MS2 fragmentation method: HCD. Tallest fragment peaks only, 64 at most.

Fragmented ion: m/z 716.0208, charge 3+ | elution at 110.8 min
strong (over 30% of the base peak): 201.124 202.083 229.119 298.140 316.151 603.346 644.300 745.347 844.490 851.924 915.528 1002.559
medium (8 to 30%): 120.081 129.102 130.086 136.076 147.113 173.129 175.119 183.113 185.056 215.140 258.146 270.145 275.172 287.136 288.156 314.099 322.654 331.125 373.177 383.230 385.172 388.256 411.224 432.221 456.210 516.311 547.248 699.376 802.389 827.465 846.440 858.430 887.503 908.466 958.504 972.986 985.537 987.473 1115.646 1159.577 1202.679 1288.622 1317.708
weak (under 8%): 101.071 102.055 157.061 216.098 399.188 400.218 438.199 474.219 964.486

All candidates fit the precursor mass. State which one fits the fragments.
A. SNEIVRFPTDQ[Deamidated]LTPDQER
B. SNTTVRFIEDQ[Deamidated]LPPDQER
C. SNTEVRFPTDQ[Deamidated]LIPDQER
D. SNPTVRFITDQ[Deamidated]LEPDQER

Candidate A: SNEIVRFPTDQ[Deamidated]LTPDQER. The counts of b and y ions that match are 19 for A, 7 for B, 7 for C and 7 for D.

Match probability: 0.99
Interpreted peaks:
* 101.071 = immonium Q
* 102.055 = immonium E
* 120.081 = immonium F
* 175.119 = y1
* 185.056 = b2-17
* 202.083 = b2
* 287.136 = y2-17
* 314.099 = b3-17
* 322.654 = y5^2
* 331.125 = b3
* 373.177 = y6^2
* 432.221 = y3
* 547.248 = y4
* 644.300 = y5
* 699.376 = b6
* 745.347 = y6
* 802.389 = y13^2
* 846.440 = b7
* 851.924 = y14^2
* 858.430 = y7
* 908.466 = y15^2
* 972.986 = y16^2
* 987.473 = y8
* 1159.577 = b10
* 1288.622 = b11